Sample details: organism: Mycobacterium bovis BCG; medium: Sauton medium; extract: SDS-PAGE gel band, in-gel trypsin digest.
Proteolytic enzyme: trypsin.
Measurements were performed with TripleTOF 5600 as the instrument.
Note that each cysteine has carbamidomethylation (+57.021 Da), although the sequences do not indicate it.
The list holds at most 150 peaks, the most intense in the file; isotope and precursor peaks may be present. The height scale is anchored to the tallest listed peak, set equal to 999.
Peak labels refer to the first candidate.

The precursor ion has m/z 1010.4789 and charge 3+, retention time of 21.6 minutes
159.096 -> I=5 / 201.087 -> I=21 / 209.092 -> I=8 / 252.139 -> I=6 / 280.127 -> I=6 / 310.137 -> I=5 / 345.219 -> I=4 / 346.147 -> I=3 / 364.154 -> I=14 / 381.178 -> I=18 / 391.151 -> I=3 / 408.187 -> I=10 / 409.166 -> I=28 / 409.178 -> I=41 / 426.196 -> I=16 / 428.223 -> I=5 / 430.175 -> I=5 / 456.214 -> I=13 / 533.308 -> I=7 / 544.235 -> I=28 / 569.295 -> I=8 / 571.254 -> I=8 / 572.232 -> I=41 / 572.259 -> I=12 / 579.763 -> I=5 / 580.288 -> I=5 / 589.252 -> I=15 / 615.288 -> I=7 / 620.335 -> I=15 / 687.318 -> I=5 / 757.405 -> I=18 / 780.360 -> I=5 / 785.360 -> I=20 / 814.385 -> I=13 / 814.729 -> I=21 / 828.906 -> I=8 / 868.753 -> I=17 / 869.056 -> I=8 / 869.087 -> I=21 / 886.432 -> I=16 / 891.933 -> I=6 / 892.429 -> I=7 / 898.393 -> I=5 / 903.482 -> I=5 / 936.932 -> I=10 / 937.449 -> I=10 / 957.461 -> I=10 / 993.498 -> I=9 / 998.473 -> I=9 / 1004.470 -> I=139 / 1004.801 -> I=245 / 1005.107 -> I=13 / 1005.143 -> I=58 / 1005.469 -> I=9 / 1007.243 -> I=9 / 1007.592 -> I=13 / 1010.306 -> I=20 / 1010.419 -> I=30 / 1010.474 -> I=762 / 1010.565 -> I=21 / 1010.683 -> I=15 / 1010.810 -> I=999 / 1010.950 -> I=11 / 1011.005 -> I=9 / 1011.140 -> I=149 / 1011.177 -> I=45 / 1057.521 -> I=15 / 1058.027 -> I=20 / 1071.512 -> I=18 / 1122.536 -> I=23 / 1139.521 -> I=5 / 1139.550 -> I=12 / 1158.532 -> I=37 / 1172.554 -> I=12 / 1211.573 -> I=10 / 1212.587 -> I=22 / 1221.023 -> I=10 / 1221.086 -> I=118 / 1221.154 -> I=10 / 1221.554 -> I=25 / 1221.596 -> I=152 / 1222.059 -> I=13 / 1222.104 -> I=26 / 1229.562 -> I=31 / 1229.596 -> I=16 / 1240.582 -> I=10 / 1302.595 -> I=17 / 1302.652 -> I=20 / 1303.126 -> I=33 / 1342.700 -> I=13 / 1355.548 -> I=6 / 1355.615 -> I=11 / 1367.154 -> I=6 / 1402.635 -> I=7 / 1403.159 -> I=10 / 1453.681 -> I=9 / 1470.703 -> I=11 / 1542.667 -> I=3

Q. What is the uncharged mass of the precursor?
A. Subtract 1.00728 from the m/z and multiply the result by 3: 3028.415 Da.

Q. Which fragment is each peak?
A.
* 1010.81 = parent 3+ 13C
* 1010.47 = parent 3+
* 1004.80 = parent-H2O 3+ 13C
* 1221.60 = y22 2+ 13C
* 1011.14 = parent 3+ 13C2
* 1004.47 = parent-H2O 3+
* 1221.09 = y22 2+
* 1005.14 = parent-H2O 3+ 13C2
* 572.23 = b5-NH3
* 1158.53 = y11
* 409.17 = b4-NH3
* 1222.10 = y22 2+ 13C2
* 1212.59 = y12-NH3
* 201.09 = int(AE)
* 1058.03 = y19 2+ 13C
* 757.41 = y7
* 1071.51 = y10
* 1302.60 = y23 2+
* 1229.60 = y12
* 426.20 = b4
* 886.43 = y8
* 589.25 = b5
* 620.34 = y6
* 1057.52 = y19 2+
* 364.15 = int(AEY)
* 1342.70 = y13
* 1139.55 = b10-H2O
* 1172.55 = y21 2+
* 1355.62 = b12-H2O
* 1470.70 = y14
* 1211.57 = y12-H2O
* 936.93 = y17 2+
* 1403.16 = y25 2+ 13C
* 408.19 = b4-H2O
* 937.45 = y17 2+ 13C
* 957.46 = y9
* 1240.58 = b11-H2O
* 993.50 = y18 2+
* 1005.47 = parent-H2O 3+ 13C3
* 1453.68 = y14-NH3
* 828.91 = y15 2+
* 209.09 = b2-NH3
* 569.30 = int(PTEQI)
* 571.25 = b5-H2O
* 533.31 = y5
* 1402.64 = y25 2+
* 615.29 = y12 2+
* 280.13 = b3-NH3
* 1367.15 = y24 2+
* 898.39 = b8-H2O
* 579.76 = y11 2+
* 428.22 = int(WQL)
* 430.18 = int(DWQ)
* 345.22 = y3
* 1542.67 = b13-NH3

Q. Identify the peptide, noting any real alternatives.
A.
1. QPAEYPTEQITDWQLASNAEHSSTGLR (almost certain)

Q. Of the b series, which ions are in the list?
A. b4 and b5.

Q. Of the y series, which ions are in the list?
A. y3, y5, y6, y7, y8, y9, y10, y11, y12, y13, y14, y15, y17, y18, y19, y21, y22, y23, y24 and y25.